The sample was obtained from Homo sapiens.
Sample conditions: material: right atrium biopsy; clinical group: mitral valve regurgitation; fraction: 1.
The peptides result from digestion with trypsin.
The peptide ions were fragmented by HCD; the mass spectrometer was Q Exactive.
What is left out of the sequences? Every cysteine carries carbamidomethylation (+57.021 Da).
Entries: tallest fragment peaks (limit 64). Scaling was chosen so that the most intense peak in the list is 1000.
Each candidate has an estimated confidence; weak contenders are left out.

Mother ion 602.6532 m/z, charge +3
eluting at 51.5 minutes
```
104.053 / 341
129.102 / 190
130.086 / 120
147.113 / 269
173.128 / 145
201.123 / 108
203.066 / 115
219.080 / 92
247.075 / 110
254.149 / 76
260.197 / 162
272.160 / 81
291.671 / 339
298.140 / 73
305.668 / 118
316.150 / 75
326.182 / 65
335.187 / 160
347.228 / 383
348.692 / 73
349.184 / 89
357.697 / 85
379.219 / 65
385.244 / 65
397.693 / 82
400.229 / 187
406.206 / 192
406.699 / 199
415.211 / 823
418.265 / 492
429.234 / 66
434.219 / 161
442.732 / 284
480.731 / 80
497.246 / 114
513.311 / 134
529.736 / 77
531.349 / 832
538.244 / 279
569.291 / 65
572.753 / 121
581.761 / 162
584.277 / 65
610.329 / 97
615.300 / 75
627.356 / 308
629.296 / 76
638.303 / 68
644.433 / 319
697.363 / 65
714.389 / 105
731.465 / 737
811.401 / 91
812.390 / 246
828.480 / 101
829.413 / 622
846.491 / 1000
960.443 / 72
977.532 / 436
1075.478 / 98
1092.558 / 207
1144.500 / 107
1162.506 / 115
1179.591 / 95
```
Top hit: RKDLNSDMDSILASLK
Probability correct: 0.99
Mods: none | Chemical formula: C75H132N22O27S | Theoretical neutral mass: 1804.9353 Da | Mass error: +1.4 ppm | Bonds covered: 13 of 15 | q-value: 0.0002 | Source protein: Trifunctional enzyme subunit alpha, mitochondrial (HADHA, P40939) | Position in protein: 645-660 | Stretches of unproven order: R1-D3
Marked peaks: 104.05 imm(M); 129.10 y_1-H2O+; 130.09 y_1-NH3+; 147.11 y_1+; 201.12 y_4-NH3++; 203.07 internal SD; 219.08 internal DM-CO; 247.08 internal DM; 254.15 internal LAS-H2O; 260.20 y_2+; 272.16 internal LAS; 298.14 internal DSI-H2O; 305.67 b_5-NH3++; 316.15 internal DSI; 347.23 y_3+; 348.69 b_6-H2O++; 349.18 b_6-NH3++; 357.70 b_6++; 385.24 internal SILA; 400.23 b_3+; 406.21 b_7-H2O++; 406.70 b_7-NH3++; 415.21 b_7++; 418.27 y_4+; 429.23 internal DSIL; 480.73 b_8++; 513.31 b_4+; 529.74 b_9-NH3++; 531.35 y_5+; 538.24 b_9++; 572.75 b_10-H2O++; 581.76 b_10++; 610.33 b_5-NH3+; 627.36 b_5+; 629.30 b_11-H2O++; 638.30 b_11++; 644.43 y_6+; 697.36 b_6-NH3+; 714.39 b_6+; 731.47 y_7+; 811.40 b_7-H2O+; 812.39 b_7-NH3+; 828.48 y_8-H2O+; 829.41 b_7+; 846.49 y_8+; 977.53 y_9+; 1075.48 b_9+; 1092.56 y_10+; 1144.50 b_10-H2O+; 1162.51 b_10+; 1179.59 y_11+